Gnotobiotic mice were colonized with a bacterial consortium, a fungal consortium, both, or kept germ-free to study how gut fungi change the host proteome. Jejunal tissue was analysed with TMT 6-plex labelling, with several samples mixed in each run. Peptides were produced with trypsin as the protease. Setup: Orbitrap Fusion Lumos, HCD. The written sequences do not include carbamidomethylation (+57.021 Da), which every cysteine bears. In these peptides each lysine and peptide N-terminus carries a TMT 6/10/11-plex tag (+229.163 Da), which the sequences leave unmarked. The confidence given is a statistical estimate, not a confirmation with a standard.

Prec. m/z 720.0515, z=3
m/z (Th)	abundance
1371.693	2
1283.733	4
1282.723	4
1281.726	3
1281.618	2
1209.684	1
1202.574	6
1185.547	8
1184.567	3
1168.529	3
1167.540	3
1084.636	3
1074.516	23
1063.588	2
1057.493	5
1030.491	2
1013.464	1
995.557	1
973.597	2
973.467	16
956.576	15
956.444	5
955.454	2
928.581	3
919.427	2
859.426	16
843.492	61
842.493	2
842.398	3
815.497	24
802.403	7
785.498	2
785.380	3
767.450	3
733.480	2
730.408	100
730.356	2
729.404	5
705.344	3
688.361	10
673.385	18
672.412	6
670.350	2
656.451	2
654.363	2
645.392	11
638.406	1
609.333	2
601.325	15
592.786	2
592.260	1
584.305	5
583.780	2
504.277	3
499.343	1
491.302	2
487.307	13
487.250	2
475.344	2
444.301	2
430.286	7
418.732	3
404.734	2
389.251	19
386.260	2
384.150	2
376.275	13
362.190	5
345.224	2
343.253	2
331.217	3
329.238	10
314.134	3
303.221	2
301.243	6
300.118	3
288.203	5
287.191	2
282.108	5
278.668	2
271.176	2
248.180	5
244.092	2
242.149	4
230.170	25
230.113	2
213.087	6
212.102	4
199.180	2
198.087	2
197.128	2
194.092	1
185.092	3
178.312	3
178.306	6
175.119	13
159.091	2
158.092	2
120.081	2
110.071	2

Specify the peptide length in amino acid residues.
Length: 18 residues.

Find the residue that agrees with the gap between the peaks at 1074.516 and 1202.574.
Observed difference: 128.058. Matching residue: glutamine (Q). Residue mass: 128.059.

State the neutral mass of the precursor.
Multiplying (m/z − 1.00728) by 3 gives a neutral mass of 2157.133 Da.

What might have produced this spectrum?
#1 VTGWGLLQTNGNSPDTLR 0.99

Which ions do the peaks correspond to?
158.092 y1-NH3, 159.091 imm W, 175.119 y1, 185.092 int(SP), 212.102 int(QT-H2O), 213.087 int(PD), 230.113 int(QT), 230.170 cleaved tag, 242.149 int(LQ), 271.176 y2-NH3, 282.108 int(SPD-H2O), 288.203 y2, 300.118 int(SPD), 301.243 a1, 314.134 int(PDT), 329.238 b1, 389.251 y3, 430.286 b2, 487.250 y4-NH3, 487.307 b3, 504.277 y4, 584.305 y5-NH3, 592.786 y11-H2O++, 601.325 y5, 645.392 a4, 670.350 y6-H2O, 673.385 b4, 688.361 y6, 730.408 b5, 785.380 y7-NH3, 802.403 y7, 815.497 a6, 842.398 y8-NH3, 843.492 b6, 859.426 y8, 928.581 a7, 955.454 y9-H2O, 956.444 y9-NH3, 956.576 b7, 973.467 y9, 1057.493 y10-NH3, 1074.516 y10, 1084.636 b8, 1184.567 y11-H2O, 1185.547 y11-NH3, 1202.574 y11

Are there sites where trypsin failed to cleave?
Zero.